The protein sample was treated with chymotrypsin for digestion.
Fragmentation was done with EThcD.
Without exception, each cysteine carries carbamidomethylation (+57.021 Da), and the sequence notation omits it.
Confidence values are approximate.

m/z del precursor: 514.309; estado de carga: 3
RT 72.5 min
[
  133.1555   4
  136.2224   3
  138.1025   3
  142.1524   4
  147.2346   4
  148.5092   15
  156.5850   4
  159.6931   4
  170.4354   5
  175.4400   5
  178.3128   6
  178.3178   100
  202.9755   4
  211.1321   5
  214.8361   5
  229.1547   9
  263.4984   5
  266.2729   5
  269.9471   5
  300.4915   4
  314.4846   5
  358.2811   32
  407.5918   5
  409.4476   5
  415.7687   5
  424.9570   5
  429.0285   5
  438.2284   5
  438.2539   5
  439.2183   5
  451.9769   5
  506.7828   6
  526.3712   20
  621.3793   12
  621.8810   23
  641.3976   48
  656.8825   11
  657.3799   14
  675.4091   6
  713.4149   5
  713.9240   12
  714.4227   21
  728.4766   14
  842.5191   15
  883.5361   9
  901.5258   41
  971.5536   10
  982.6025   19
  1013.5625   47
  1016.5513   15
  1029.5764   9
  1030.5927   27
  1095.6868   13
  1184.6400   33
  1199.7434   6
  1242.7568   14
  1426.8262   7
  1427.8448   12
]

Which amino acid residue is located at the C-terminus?
Residue: leucine or isoleucine (L/I).

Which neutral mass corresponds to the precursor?
It is 1539.905 Da, since (m/z − 1.00728) × 3 gives that value.

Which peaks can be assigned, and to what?
m/z 229.1547: y_2
m/z 675.4091: y_6
m/z 901.5258: z_8
m/z 1016.5513: z_9
m/z 1184.6400: z_11
m/z 713.4149: z_13^2
m/z 656.8825: b_12^2
m/z 358.2811: c_3
m/z 526.3712: c_5
m/z 641.3976: c_6
m/z 883.5361: c_8
m/z 982.6025: c_9
m/z 1095.6868: c_10
m/z 1242.7568: c_11
m/z 621.8810: c_11^2
m/z 713.9240: c_13^2
m/z 1426.8262: z_13+1
m/z 657.3799: b_12^2 iso1

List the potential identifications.
VLKAPDKNVIFSPL (0.99)

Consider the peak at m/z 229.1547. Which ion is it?
That's y_2 at m/z 229.1547, in other words the last 2 residues (PL), charge 1+.

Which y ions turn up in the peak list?
y2 and y6.

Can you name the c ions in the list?
c3, c5, c6, c8, c9, c10, c11 and c13.

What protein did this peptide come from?
Alpha-1-antichymotrypsin (SERPINA3, P01011), residues 65 to 78.